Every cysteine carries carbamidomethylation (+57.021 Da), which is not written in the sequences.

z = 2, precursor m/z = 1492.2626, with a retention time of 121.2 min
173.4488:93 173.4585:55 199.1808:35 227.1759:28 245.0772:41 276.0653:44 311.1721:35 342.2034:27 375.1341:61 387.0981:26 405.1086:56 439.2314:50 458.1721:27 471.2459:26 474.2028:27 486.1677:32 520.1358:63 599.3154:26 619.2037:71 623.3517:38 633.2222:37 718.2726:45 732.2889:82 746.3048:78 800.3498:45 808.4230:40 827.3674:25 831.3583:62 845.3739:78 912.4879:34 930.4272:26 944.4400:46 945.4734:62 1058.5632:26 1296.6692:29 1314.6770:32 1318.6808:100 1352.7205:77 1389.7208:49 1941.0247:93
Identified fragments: 1318.6808 (y11+) | 1941.0247 (y17+) | 746.3048 (b6+) | 845.3739 (b7+) | 520.1358 (DECD internal) | 945.4734 (y8+) | 375.1341 (CDV internal) | 405.1086 (DEC internal) | 439.2314 (PVNQ internal) | 1389.7208 (y12+) | 944.4400 (b8+) | 808.4230 (y7+) | 623.3517 (PVNQIA internal) | 199.1808 (a2+) | 311.1721 (PVN internal) | 227.1759 (b2+) | 342.2034 (b3+) | 474.2028 (CDVV internal) | 387.0981 (DEC-H2O internal) | 471.2459 (b4+) | 1058.5632 (y9+) | 827.3674 (b7-H2O+)
Proposed peptides:
1) LLDECDVVVPVNQIAPYLHYVNEVGK: probable
Matched intensity: 56% | Bond coverage: 12 of 25 | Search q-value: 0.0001 | Protein match: Putative glycolate oxidase, subunit GlcD (glcD, D5REL4) | Species: Fusobacterium nucleatum | Neutral mass: 2982.511 Da

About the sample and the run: Organism: Fusobacterium nucleatum subsp. nucleatum ATCC 23726. Peptides were generated by digestion with trypsin. The instrument in this experiment was Orbitrap Fusion; ions were fragmented by HCD.